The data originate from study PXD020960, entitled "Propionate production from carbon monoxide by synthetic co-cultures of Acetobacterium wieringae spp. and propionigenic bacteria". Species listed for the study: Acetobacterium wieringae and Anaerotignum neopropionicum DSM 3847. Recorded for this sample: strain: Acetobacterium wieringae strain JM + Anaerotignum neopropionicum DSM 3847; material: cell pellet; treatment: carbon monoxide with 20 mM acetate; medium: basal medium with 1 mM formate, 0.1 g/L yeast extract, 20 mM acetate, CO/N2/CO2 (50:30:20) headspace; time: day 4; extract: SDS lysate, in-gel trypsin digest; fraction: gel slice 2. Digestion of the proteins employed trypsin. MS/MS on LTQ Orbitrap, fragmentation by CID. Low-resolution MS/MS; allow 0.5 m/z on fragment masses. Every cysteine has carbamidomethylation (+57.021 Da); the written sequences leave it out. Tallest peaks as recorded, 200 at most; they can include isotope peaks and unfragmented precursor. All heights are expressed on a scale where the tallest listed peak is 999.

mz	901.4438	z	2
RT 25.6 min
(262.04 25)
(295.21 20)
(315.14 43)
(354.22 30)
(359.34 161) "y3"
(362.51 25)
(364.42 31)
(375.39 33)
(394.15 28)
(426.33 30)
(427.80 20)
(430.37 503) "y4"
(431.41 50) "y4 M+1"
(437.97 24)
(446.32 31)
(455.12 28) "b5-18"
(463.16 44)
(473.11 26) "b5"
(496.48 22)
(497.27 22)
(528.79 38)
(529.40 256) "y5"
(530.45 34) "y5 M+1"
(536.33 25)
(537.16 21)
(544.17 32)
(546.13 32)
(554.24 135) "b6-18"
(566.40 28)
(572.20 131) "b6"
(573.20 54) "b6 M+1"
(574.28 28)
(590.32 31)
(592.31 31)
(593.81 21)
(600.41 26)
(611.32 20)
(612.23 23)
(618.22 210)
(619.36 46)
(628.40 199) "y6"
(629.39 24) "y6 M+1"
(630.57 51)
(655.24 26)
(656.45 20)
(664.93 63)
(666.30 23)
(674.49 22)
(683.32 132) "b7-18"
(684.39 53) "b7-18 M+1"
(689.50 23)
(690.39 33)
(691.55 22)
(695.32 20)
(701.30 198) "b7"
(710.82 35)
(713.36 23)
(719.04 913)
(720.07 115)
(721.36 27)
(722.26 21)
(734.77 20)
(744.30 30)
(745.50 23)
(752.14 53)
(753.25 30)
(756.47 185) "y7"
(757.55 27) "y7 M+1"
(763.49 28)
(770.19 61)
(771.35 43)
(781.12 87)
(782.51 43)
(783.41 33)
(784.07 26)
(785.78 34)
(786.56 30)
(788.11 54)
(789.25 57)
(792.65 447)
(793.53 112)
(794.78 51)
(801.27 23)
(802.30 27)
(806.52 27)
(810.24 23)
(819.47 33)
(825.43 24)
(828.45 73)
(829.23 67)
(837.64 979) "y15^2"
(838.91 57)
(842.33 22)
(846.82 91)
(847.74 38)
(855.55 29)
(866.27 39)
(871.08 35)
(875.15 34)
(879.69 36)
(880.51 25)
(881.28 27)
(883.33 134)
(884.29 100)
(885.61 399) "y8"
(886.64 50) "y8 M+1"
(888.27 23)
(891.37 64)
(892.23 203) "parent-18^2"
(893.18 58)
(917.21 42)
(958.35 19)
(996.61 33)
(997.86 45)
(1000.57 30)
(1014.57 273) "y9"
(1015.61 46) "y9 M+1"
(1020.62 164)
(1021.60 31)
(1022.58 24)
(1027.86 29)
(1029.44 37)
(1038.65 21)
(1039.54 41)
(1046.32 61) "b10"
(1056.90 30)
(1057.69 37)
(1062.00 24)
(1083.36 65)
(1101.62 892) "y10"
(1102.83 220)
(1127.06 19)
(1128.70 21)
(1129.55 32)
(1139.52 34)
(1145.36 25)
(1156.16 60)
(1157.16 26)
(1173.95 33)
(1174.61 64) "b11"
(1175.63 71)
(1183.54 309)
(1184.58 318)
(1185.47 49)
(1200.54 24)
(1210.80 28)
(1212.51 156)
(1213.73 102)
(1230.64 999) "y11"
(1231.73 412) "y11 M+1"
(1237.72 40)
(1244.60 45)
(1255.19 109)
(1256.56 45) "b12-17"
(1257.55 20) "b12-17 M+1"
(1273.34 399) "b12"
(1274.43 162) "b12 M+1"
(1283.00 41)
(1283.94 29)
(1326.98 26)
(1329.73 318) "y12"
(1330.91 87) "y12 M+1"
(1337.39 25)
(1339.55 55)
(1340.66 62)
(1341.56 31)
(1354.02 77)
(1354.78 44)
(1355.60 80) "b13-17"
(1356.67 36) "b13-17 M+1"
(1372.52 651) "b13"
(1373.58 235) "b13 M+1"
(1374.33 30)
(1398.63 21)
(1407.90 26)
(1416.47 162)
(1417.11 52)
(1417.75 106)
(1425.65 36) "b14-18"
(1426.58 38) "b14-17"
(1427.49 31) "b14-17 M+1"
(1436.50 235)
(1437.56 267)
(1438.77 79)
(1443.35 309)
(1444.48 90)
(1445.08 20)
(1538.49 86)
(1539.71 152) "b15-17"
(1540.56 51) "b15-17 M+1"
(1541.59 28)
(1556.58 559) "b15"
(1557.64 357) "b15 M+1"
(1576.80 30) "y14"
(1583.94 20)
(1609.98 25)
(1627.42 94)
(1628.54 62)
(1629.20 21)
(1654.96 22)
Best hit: AGPCSVESEEQVVAIAR (0.99)
Mass error: +3.0 ppm | Intensity explained: 51% | Protein: 3-deoxy-7-phosphoheptulonate synthase (aroF, A0A1F2PIE3) | Observed mass: 1800.873 Da | Termini: one end was not made by the enzyme | Residues the ladder does not order: A1-G2, C4-S5, A16-R17